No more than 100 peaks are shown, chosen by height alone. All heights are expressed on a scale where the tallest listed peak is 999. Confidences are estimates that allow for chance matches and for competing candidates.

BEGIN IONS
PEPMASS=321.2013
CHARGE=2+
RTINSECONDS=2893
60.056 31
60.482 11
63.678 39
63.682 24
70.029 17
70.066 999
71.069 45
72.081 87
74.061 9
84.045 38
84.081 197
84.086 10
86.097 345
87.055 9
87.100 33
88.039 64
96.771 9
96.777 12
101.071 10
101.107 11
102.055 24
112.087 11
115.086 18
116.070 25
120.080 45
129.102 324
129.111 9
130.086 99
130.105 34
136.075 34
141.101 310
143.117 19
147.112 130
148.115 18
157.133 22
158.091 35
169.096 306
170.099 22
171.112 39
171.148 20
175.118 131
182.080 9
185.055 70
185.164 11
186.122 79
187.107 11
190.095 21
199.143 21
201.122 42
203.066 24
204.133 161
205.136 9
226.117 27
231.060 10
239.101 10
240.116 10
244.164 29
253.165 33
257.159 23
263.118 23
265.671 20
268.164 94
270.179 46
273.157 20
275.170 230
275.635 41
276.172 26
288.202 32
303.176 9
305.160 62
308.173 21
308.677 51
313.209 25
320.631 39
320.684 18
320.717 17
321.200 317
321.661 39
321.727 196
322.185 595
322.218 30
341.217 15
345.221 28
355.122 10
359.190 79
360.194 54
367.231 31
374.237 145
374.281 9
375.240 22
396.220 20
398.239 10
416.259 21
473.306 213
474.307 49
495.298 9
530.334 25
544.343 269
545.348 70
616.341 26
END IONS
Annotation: 70.07 immonium P, 129.10 y1-H2O, 321.20 parent^2, 141.10 a2, 169.10 b2, 544.34 y6, 275.17 y3, 473.31 y5, 84.08 immonium K-NH3, 204.13 y2, 374.24 y4, 147.11 y1, 130.09 y1-NH3, 268.16 b3, 72.08 immonium V, 186.12 y2-H2O, 545.35 y6 isotope, 474.31 y5 isotope, 270.18 internal-AVV, 71.07 immonium P isotope, 171.11 internal-AV, 130.11 y1-H2O isotope, 367.23 b4, 276.17 y3 isotope, 257.16 y3-H2O, 375.24 y4 isotope, 170.10 b2 isotope, 199.14 internal-VV, 171.15 internal-VV-CO, 143.12 internal-AV-CO, 148.12 y1 isotope, 341.22 internal-AVVA, 101.11 immonium K, 187.11 y2-NH3, 205.14 y2 isotope
Match: PAVVAGK
Confidence: high
Runners-up: none in contention
Molecular formula: C29H52N8O8; Calculated mass: 640.3908 Da; Mass error: -4.3 ppm; Observed mass: 640.388 Da; Order not fixed by the main ion series: none

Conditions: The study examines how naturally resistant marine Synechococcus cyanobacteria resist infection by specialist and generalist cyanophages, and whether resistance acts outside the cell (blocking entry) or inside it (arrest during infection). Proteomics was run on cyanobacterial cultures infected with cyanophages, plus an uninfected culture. The digest was prepared with trypsin. The spectra come from Q Exactive, and fragmentation was by HCD.